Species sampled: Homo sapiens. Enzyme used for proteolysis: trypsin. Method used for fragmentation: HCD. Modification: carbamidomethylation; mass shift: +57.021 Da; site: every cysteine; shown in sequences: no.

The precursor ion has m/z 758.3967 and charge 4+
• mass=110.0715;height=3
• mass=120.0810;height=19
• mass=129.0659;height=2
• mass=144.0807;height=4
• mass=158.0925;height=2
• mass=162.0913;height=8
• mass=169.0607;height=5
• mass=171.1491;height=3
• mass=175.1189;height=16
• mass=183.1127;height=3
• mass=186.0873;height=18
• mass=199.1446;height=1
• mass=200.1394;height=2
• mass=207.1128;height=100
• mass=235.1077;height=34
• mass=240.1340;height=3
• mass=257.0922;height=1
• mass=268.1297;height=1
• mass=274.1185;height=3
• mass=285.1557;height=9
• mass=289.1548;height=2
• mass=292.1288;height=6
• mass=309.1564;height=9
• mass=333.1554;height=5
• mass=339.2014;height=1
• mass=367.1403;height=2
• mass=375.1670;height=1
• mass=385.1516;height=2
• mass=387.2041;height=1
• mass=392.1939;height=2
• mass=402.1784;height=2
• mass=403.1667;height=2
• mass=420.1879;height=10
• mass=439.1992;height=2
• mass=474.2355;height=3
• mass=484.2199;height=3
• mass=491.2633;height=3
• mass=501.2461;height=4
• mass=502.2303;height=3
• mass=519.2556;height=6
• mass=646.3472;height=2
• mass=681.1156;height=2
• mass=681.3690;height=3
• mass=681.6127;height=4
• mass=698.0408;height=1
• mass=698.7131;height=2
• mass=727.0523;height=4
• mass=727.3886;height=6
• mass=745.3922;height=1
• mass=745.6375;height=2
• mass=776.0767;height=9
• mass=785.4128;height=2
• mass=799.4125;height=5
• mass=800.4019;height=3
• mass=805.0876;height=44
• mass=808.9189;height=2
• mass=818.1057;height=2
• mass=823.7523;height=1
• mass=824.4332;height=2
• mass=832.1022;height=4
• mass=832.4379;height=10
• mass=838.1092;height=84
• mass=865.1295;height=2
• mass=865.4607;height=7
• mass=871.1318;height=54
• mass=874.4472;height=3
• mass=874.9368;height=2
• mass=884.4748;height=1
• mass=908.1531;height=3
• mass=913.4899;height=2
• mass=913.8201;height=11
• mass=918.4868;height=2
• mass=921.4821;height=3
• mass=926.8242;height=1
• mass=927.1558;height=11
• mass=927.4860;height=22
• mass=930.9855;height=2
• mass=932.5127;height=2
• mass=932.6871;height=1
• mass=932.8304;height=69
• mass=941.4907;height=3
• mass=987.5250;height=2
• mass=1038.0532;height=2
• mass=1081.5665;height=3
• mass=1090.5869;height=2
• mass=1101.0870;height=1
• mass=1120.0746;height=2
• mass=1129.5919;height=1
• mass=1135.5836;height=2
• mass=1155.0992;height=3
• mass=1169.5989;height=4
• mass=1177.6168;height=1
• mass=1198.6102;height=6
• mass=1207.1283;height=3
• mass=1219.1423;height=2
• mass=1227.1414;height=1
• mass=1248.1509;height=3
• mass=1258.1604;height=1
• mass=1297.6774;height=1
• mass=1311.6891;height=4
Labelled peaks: y1 (175.12), y7 (884.47), y8 (941.49), y10 (1135.58), y11(2+) (646.35), y17(3+) (698.04), y18(3+) (727.05), y19(3+) (776.08), y20(2+) (1207.13), y20(3+) (805.09), y21(3+) (838.11), y22(3+) (871.13), y23(3+) (913.82), y24(3+) (932.83), b2 (235.11), b3 (292.13), b4 (420.19), b5 (519.26), y1-NH3 (158.09), y13-NH3(2+) (808.92), y14-NH3(2+) (874.45), y15-NH3(2+) (930.99), y16-NH3(2+) (987.53), y17-NH3(2+) (1038.05), y18-NH3(2+) (1081.57), y19-NH3(2+) (1155.10), y20-NH3(2+) (1198.61), y21-NH3(2+) (1248.15), y22-NH3(2+) (1297.68), b3-H2O (274.12), b4-H2O (402.18), b5-H2O (501.25), b5-NH3 (502.23), a2 (207.11), a4 (392.19), a5 (491.26), internal VV-CO (171.15), internal GQ (186.09), internal VV (199.14), internal GQV (285.16), internal FGQ (333.16), imm H (110.07), imm F (120.08), y18(3+) 13C (727.39)
Candidate: SFGQVVSFSTLIMWRRGHGPQSFIHR 99%
Explained intensity: 76%; Backbone bonds with an ion: 13 of 25; Protein's organism: Homo sapiens; Measured neutral mass: 3029.558 Da